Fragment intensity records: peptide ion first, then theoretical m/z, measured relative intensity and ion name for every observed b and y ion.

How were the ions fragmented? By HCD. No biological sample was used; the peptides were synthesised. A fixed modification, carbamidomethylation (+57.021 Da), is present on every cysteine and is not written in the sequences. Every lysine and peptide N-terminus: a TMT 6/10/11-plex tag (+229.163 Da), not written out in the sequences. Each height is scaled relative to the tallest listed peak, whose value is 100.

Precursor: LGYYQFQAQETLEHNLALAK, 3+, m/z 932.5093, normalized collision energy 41
343.254 [24.0] "b1",
376.276 [73.0] "y1",
400.276 [24.0] "b2",
447.313 [73.0] "y2",
560.397 [53.0] "y3",
563.339 [69.0] "b3",
631.434 [62.0] "y4",
726.402 [54.0] "b4",
744.518 [28.0] "y5",
854.461 [100.0] "b5",
858.561 [32.0] "y6",
969.483 [3.0] "b14²⁺",
995.620 [11.0] "y7",
1001.529 [33.0] "b6",
1026.505 [4.0] "b15²⁺",
1129.588 [33.0] "b7",
1200.625 [17.0] "b8",
1328.684 [7.0] "b9",
1457.726 [6.0] "b10"

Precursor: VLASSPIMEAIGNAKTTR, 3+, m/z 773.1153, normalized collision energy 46
175.119 [34.0] "y1",
276.167 [6.0] "y2",
329.239 [100.0] "b1",
377.214 [6.0] "y3",
442.323 [82.0] "b2",
488.790 [5.0] "y7²⁺",
513.360 [62.0] "b3",
580.851 [8.0] "y9²⁺",
600.392 [60.0] "b4",
645.372 [3.0] "y10²⁺",
687.424 [95.0] "b5",
734.472 [4.0] "y4",
784.477 [4.0] "b6",
805.509 [5.0] "y5",
897.561 [31.0] "b7",
919.552 [7.0] "y6",
976.574 [28.0] "y7",
1028.601 [4.0] "b8",
1089.658 [11.0] "y8",
1157.644 [4.0] "b9",
1160.695 [17.0] "y9",
1289.737 [12.0] "y10",
1420.778 [9.0] "y11"

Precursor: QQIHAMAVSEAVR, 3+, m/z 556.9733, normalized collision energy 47
175.119 [28.8] "y1",
274.187 [2.7] "y2",
345.224 [11.0] "y3",
358.229 [41.1] "b1",
368.719 [34.3] "b4²⁺",
404.237 [16.4] "b5²⁺",
469.758 [4.1] "b6²⁺",
474.267 [2.7] "y4",
486.287 [100.0] "b2",
505.276 [4.1] "b7²⁺",
561.299 [9.6] "y5",
599.371 [52.1] "b3",
660.367 [6.8] "y6",
731.405 [11.0] "y7",
736.430 [1.4] "b4",
862.445 [8.2] "y8",
933.482 [8.2] "y9",
1070.541 [1.4] "y10"

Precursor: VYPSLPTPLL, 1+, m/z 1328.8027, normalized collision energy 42
245.186 [6.0] "y2",
329.239 [100.0] "b1",
342.239 [12.0] "y3",
443.286 [2.0] "y4",
492.302 [59.0] "b2",
589.355 [6.0] "b3",
676.387 [21.0] "b4",
789.471 [3.0] "b5"

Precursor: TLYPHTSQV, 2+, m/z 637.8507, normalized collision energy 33
246.145 [11.0] "y2",
331.218 [9.0] "b1",
333.177 [4.0] "y3",
421.242 [79.0] "b5²⁺",
444.302 [27.0] "b2",
471.766 [75.0] "b6²⁺",
515.282 [28.0] "b7²⁺",
571.283 [12.0] "y5",
579.311 [47.0] "b8²⁺",
607.365 [100.0] "b3",
668.336 [22.0] "y6",
704.418 [11.0] "b4",
841.477 [40.0] "b5",
942.525 [10.0] "b6"

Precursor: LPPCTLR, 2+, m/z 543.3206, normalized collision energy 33
175.119 [22.0] "y1",
288.203 [3.0] "y2",
323.671 [2.0] "y5²⁺",
343.254 [88.0] "b1",
372.197 [13.0] "y6²⁺",
389.251 [2.0] "y3",
440.307 [4.0] "b2",
646.334 [5.0] "y5",
697.390 [5.0] "b4",
743.387 [100.0] "y6",
798.438 [9.0] "b5",
911.522 [6.0] "b6"

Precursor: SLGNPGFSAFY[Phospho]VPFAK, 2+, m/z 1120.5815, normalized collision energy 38
317.202 [25.0] "b1",
376.276 [36.0] "y1",
430.286 [16.0] "b2",
447.313 [34.0] "y2",
487.308 [21.0] "b3",
594.381 [5.0] "y3",
601.351 [65.0] "b4",
691.434 [100.0] "y4",
698.403 [3.0] "b5",
755.425 [11.0] "b6",
790.502 [13.0] "y5",
902.493 [10.0] "b7",
989.525 [8.0] "b8",
1033.532 [4.0] "y6",
1060.562 [8.0] "b9",
1180.600 [4.0] "y7",
1207.631 [6.0] "b10",
1251.638 [3.0] "y8",
1338.670 [3.0] "y9",
1450.661 [6.0] "b11",
1485.738 [1.0] "y10",
1549.729 [3.0] "b12",
1639.812 [3.0] "y12"

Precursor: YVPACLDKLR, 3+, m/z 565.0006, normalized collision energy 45
175.119 [59.0] "y1",
288.203 [6.0] "y2",
323.234 [29.0] "y3²⁺",
380.748 [2.0] "y4²⁺",
393.234 [100.0] "b1",
437.290 [2.0] "y5²⁺",
492.302 [93.0] "b2",
517.305 [3.0] "y6²⁺",
552.823 [4.0] "y7²⁺",
589.355 [5.0] "b3",
601.350 [29.0] "y8²⁺",
645.461 [16.0] "y3",
650.884 [5.0] "y9²⁺",
660.392 [25.0] "b4",
703.399 [2.0] "b8²⁺",
759.941 [1.0] "b9²⁺",
820.422 [7.0] "b5",
933.507 [3.0] "b6",
1033.603 [6.0] "y6",
1048.533 [8.0] "b7",
1104.640 [7.0] "y7",
1201.693 [33.0] "y8",
1300.761 [2.0] "y9"

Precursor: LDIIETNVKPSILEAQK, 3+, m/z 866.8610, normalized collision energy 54
343.254 [15.0] "b1",
376.276 [9.0] "y1",
458.281 [100.0] "b2",
504.334 [3.0] "y2",
571.365 [23.0] "b3",
575.371 [4.0] "y3",
684.449 [10.0] "b4",
704.414 [1.0] "y4",
813.492 [9.0] "b5",
914.540 [2.0] "b6",
1028.583 [3.0] "b7"

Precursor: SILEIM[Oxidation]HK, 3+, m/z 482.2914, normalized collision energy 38
257.171 [61.0] "y2²⁺",
317.202 [15.0] "b1",
330.689 [6.0] "y3²⁺",
376.276 [87.0] "y1",
387.231 [1.0] "y4²⁺",
430.286 [49.0] "b2",
513.335 [58.0] "y2",
543.370 [50.0] "b3",
660.370 [4.0] "y3",
672.413 [100.0] "b4",
785.497 [18.0] "b5",
932.532 [1.0] "b6"